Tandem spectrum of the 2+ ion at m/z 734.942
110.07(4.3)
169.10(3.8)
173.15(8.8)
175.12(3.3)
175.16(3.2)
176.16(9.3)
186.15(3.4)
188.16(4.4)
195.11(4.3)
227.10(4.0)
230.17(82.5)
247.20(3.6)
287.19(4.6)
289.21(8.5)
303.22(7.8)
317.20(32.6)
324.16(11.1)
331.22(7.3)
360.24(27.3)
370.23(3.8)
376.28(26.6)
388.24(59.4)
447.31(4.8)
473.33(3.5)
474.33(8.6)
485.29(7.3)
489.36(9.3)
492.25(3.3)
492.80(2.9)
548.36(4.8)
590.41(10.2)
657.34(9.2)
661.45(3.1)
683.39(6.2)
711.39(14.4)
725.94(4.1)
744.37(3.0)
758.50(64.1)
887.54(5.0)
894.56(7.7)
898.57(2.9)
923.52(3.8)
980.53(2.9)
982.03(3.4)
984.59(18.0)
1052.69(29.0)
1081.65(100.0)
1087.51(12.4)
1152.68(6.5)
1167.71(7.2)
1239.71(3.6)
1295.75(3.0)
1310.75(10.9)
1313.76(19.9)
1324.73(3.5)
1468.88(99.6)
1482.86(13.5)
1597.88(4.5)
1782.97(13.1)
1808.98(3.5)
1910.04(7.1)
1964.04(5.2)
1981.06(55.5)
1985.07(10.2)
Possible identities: {"[TMT6plex]-SAPPEPATLK[TMT6plex]": "99%"}
Modifications: a TMT 6/10/11-plex tag on the N-terminus and a TMT 6/10/11-plex tag on K10
Formula: C61[13C]8H115N13[15N]2O19
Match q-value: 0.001
From protein: Calpastatin (CAST, P20810)
Taxon: Homo sapiens
Neutral mass: 1467.869 Da
Specificity: one end was not made by the enzyme
Interpreted peaks: 169.10 -> int AP, 195.11 -> int PP, 227.10 -> int PE, 230.17 -> tag ion, 289.21 -> a(1), 317.20 -> b(1), 324.16 -> int PPE, 360.24 -> a(2), 370.23 -> b(2)-H2O, 376.28 -> y(1), 388.24 -> b(2), 485.29 -> b(3), 489.36 -> y(2), 492.25 -> int PPEPA, 492.80 -> y(7)^2, 590.41 -> y(3), 661.45 -> y(4), 683.39 -> a(5), 711.39 -> b(5), 725.94 -> p-H2O^2, 758.50 -> y(5), 887.54 -> y(6), 980.53 -> b(8), 984.59 -> y(7), 1081.65 -> y(8), 1152.68 -> y(9), 1468.88 -> p

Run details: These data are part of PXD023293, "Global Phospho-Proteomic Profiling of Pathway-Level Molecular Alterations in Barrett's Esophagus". The sample under study is from Homo sapiens. Pilot study mapping proteome and phosphoproteome changes in Barrett's esophagus lesions versus paired adjacent normal squamous tissue and biopsies from non-Barrett's patients. Two cohorts of ten biopsies each (discovery, deeply fractionated; validation, shallow) were TMT-multiplexed, with phosphopeptide enrichment. Recorded for this sample: material: esophageal biopsy; multiplexed: Barrett's esophagus, paired adjacent normal and non-Barrett's control biopsies. Digestion of the proteins employed trypsin. MS used: Q Exactive HF-X. Multiply charged fragments may be listed at their singly charged m/z, since the data were charge-deconvoluted.